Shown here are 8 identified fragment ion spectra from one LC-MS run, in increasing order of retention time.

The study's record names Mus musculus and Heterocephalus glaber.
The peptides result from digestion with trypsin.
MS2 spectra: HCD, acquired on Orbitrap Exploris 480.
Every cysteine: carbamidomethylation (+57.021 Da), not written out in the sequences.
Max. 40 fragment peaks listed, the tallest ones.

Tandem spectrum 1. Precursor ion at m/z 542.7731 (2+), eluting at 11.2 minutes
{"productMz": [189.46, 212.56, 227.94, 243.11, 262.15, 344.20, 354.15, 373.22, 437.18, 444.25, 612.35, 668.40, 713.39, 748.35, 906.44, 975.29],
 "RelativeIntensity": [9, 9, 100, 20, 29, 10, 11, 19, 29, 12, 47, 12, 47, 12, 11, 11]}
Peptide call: EGGQTAPAPTR
Match probability: 0.90
Theoretical neutral mass: 1083.5309 Da
Order taken from the database: E1-Q4, A6-P7, P9-R11
Identified fragments:
612.35,y6
713.39,y7
262.15,y5-H2O++
243.11,int(GGQ)
373.22,y3
444.25,y4
354.15,b4-H2O

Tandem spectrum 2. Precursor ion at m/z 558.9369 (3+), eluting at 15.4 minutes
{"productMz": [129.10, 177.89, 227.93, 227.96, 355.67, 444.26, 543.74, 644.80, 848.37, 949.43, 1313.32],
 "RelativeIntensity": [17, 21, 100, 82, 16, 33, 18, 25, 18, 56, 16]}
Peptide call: VSTVTTHTSDSDTPAR
Match probability: 0.90
Theoretical neutral mass: 1673.7857 Da
From protein: Clusterin (Clu, E3VX48)
Order taken from the database: V1-V4, S9-D12, T13-R16
Identified fragments:
949.43,y9
444.26,y4
644.80,y12++
543.74,y10++
848.37,y8

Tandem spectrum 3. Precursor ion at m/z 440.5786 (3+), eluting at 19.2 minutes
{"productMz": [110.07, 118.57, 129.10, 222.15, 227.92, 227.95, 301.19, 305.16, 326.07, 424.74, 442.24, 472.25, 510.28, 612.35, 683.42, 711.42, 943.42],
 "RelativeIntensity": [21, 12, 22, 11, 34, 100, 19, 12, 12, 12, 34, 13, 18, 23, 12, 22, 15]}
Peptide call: RGDIIGVHGNPGK
Match probability: 0.90
Theoretical neutral mass: 1318.7106 Da
From protein: Lysine--tRNA ligase (Kars, G5B5Y6)
Order taken from the database: R1-I4, I5-G6, G9-N10, P11-K13
Identified fragments:
442.24,b4
612.35,b6
129.10,y1-H2O
711.42,b7
110.07,imm H
301.19,y3
510.28,b10++
472.25,y5
305.16,y6++
424.74,b8++

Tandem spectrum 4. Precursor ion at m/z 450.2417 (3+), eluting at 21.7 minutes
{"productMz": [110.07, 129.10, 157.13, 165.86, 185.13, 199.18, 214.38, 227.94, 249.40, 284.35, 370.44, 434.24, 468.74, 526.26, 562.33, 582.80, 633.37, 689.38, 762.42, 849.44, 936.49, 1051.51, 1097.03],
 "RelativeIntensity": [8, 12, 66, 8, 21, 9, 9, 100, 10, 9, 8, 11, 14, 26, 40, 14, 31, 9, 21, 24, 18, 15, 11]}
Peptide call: ALIDSSEASATRK
Match probability: 0.99
Theoretical neutral mass: 1347.6994 Da
Order taken from the database: A1-L2, S9-K13
Identified fragments:
157.13,a2
562.33,y5
633.37,y6
526.26,y10++
849.44,y8
762.42,y7
185.13,b2
936.49,y9
1051.51,y10
468.74,y9++
582.80,y11++
129.10,y1-H2O

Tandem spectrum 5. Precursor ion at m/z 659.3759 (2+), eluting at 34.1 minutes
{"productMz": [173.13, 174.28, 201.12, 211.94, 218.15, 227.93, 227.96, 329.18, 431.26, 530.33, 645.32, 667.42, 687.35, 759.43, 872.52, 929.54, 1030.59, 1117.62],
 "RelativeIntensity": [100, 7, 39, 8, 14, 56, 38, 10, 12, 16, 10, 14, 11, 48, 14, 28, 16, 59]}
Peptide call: TVSTGLTGAVNVAK
Match probability: 0.99
Theoretical neutral mass: 1316.7300 Da
Order taken from the database: T1-V2, T7-A9, N11-V12, A13-K14
Identified fragments:
173.13,a2
1117.62,y12
759.43,y8
201.12,b2
929.54,y10
1030.59,y11
530.33,y5
218.15,y2
872.52,y9
431.26,y4
329.18,int(GLTG)

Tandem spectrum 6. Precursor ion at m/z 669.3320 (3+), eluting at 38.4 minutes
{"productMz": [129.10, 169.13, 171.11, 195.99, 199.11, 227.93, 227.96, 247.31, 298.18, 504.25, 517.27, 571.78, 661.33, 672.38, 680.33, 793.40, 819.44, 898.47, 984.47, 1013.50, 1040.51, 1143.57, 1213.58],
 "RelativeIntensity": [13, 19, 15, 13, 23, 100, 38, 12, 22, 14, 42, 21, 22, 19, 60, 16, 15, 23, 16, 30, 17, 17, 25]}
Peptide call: AFLRPSPEDEAIYGPDTK
Match probability: 0.90
Theoretical neutral mass: 2004.9793 Da
Order taken from the database: A1-S6, P7-E8, G14-K18
Identified fragments:
680.33,y6
517.27,y5
1013.50,b9
1213.58,b11
898.47,b8
571.78,b10++
672.38,b6
793.40,y7
129.10,y1-H2O

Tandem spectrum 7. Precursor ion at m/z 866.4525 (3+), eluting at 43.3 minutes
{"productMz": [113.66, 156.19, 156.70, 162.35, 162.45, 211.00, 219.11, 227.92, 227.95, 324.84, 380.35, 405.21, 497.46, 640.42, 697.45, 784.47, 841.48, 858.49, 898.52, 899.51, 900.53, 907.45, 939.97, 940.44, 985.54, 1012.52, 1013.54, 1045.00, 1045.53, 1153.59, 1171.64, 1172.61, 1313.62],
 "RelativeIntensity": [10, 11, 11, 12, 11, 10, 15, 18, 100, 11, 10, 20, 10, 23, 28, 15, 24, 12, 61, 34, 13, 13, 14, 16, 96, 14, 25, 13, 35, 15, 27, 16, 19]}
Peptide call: FAVSPGPEGQASGAGLSVSGGSGPGVVIR
Match probability: 0.90
Theoretical neutral mass: 2596.3245 Da
From protein: Neuroblast differentiation-associated protein AHNAK isoform X1 (Ahnak, A0AAX6SEY2)
Order taken from the database: F1-A2, V3-S4, P5-G15, S17-V18, P24-R29
Identified fragments:
985.54,y11
898.52,y10
697.45,y7
1171.64,y13
841.48,y9
640.42,y6
405.21,b4
1313.62,b15
219.11,b2
784.47,y8

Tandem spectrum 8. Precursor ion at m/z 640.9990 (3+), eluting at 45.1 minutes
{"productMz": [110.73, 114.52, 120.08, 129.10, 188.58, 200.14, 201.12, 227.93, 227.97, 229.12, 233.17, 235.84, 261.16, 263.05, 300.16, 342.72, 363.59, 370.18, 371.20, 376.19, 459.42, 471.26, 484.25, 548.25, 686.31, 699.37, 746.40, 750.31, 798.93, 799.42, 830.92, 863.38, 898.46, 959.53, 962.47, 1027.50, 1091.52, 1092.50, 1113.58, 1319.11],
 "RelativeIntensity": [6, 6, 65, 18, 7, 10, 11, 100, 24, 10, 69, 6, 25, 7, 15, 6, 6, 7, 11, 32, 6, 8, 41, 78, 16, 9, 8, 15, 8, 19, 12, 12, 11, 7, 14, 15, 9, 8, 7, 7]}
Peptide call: FIDIAAAKEVLSDPEM(ox)R
Match probability: 0.90
Theoretical neutral mass: 1919.9663 Da
Order taken from the database: F1-I2, I4-K8, V10-L11, S12-D13, P14-R17
Identified fragments:
548.25,y4
233.17,a2
120.08,imm F
484.25,y4-CH4SO
376.19,b3
261.16,b2
686.31,y6-CH4SO
300.16,int(DIA)
1027.50,y9-CH4SO
750.31,y6
962.47,y8
830.92,y15++
371.20,int(DIAA)
898.46,y8-CH4SO
201.12,int(LS)
229.12,int(ID)
200.14,int(AK)
1091.52,y9
471.26,b4-H2O
959.53,b9